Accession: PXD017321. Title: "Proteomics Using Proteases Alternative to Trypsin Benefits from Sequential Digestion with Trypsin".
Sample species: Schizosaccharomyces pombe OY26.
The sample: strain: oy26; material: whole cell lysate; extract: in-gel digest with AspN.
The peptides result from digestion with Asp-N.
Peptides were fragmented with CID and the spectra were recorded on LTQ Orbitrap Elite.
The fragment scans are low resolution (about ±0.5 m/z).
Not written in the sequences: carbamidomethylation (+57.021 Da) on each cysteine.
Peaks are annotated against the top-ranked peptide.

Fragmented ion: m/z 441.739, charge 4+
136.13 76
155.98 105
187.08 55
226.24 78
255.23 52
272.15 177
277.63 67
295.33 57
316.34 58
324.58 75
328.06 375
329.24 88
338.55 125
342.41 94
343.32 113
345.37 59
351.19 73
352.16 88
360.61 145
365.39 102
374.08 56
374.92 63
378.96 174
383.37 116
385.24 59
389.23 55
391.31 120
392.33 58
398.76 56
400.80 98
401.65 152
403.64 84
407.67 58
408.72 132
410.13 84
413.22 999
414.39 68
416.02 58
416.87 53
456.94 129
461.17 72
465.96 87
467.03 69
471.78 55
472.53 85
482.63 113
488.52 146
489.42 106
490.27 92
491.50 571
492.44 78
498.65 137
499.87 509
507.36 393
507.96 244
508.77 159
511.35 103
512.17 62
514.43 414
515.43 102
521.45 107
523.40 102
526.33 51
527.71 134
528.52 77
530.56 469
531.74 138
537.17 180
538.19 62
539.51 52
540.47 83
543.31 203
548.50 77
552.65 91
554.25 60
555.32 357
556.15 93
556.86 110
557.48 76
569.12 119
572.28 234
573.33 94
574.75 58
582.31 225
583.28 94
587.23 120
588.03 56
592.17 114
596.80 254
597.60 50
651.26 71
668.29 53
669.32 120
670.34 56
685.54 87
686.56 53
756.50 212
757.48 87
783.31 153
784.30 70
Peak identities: 572.28 (y4), 685.54 (y5 +I), 343.32 (y5²⁺), 756.50 (y6 +A), 491.50 (y8²⁺ +PK), 328.06 (y8³⁺), 548.50 (y9²⁺ +N), 272.15 (b2 +DR), 582.31 (b4 +FY), 669.32 (b5 +S), 783.31 (b6 +N), 540.47 (b9²⁺ +PKA), 596.80 (b10²⁺ +I), 555.32 (y4-NH3), 651.26 (b5-H2O), 136.13 (immonium Y), 556.15 (y4-NH3 isotope), 573.33 (y4 isotope), 583.28 (b4 isotope), 757.48 (y6 isotope), 784.30 (b6 isotope)
Match: DRFYSNPKAIFRLH (0.99)
Formula: C82H122N24O20 | Monoisotopic mass: 1762.9267 Da | Explained intensity: 27% | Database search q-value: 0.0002 | Protein: Multifunctional protein ura1 (ura1, Q09794) | Location: 1792-1805 | Protein's organism: Schizosaccharomyces pombe | Measured neutral mass: 1762.927 Da